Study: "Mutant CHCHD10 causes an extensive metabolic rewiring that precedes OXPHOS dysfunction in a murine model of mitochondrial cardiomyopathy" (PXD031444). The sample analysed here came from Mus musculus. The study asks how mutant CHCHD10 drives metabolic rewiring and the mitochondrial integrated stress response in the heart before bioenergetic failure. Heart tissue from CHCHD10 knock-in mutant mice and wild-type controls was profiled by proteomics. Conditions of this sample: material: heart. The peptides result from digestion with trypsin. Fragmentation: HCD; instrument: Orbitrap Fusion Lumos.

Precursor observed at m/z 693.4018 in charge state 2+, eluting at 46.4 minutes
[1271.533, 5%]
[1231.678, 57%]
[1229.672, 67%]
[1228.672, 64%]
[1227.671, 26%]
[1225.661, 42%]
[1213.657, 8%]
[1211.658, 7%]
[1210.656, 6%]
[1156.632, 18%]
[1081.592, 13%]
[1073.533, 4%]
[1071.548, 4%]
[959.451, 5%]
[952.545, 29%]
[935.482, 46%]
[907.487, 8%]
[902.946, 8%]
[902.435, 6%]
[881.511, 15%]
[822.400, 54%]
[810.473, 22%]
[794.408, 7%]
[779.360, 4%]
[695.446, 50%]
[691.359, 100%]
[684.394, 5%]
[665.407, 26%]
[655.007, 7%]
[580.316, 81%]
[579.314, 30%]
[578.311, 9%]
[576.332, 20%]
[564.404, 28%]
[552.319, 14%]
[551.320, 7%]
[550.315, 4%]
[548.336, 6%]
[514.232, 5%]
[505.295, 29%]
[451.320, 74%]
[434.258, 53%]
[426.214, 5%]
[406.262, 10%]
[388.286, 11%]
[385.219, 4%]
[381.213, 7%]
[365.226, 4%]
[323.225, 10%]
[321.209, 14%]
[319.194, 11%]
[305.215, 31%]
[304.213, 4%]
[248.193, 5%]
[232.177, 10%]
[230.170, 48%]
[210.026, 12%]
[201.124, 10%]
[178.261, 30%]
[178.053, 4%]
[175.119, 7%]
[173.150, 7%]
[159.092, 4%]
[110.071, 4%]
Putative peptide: (+304.21)-EAADMLK(+304.21) - near certain
PTMs: a TMTpro tag on the N-terminus and a TMTpro tag on K7; Precursor mass error: +0.7 ppm; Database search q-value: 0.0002; Source protein: Dynamin-1-like protein (Dnm1l, Q8K1M6); Observed mass: 1384.789 Da; Residues the ladder does not order: none
Peak labels: 451.320 -> y1+, 564.404 -> y2+, 695.446 -> y3+, 810.473 -> y4+, 881.511 -> y5+, 952.545 -> y6+, 434.258 -> b1+, 505.295 -> b2+, 576.332 -> b3+, 691.359 -> b4+, 822.400 -> b5+, 935.482 -> b6+, 406.262 -> a1+, 548.336 -> a3+, 794.408 -> a5+, 907.487 -> a6+, 684.394 -> parent-H2O++, 305.215 -> whole tag